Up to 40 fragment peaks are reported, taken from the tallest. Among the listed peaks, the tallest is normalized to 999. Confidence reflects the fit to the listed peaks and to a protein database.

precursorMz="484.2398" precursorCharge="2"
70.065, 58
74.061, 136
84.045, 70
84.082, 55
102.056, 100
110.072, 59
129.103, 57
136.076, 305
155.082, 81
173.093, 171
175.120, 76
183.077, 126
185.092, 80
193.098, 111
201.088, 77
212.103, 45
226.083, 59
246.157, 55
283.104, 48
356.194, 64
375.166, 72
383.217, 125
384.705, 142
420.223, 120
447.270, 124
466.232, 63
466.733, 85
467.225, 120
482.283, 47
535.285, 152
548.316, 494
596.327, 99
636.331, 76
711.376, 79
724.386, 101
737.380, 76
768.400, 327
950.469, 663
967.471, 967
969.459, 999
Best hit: ENGANVHAR
Confidence: 0.90
Chemical formula: C38H62N16O14
Intensity explained: 27%
Bond coverage: 6 of 8
Protein's organism: Homo sapiens
Marked peaks: 84.045 Imm-E-18; 102.056 a1; 110.072 Imm-H; 175.120 y1; 226.083 b2-18; 246.157 y2; 283.104 b3-18; 383.217 y3; 482.283 y4; 596.327 y5; 724.386 y7; 967.471 parent

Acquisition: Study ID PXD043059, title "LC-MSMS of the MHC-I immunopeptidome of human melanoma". Sample from Homo sapiens. Sample details: extract: MHC class I immunoprecipitated peptides. Note that the peptides were measured with no protease digestion. Acquisition instrument: orbitrap.